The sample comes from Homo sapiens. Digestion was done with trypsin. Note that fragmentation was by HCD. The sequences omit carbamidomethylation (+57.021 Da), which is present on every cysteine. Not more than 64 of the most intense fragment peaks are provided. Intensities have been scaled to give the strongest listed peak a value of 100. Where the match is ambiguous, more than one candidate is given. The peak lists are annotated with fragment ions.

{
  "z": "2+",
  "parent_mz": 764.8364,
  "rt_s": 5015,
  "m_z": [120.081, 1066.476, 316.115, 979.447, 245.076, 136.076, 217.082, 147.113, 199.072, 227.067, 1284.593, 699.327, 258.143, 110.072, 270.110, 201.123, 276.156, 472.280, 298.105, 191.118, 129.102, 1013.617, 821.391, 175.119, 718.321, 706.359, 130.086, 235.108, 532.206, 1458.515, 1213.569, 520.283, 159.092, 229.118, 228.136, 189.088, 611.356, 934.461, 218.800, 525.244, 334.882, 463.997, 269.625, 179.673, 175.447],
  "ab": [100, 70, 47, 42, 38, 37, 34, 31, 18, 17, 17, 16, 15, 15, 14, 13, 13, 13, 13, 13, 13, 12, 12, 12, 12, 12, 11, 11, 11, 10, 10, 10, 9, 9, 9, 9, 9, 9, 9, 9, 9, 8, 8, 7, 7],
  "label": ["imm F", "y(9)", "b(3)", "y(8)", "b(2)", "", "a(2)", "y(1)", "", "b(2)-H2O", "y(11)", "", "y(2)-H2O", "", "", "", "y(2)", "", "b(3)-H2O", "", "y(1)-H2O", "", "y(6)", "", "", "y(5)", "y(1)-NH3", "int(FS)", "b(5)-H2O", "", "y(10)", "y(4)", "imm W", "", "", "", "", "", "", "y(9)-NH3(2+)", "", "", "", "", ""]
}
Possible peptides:
1. EDAFSGTDWMLEK	very strong, 99%
Precursor error: +2.0 ppm
From protein: Cyclic AMP-dependent transcription factor ATF-4 (ATF4, P18848)
Location: 76-88
Organism: Homo sapiens
Observed mass: 1527.658 Da
Order not fixed by the main ion series: E1-D2, G6-T7, M10-L11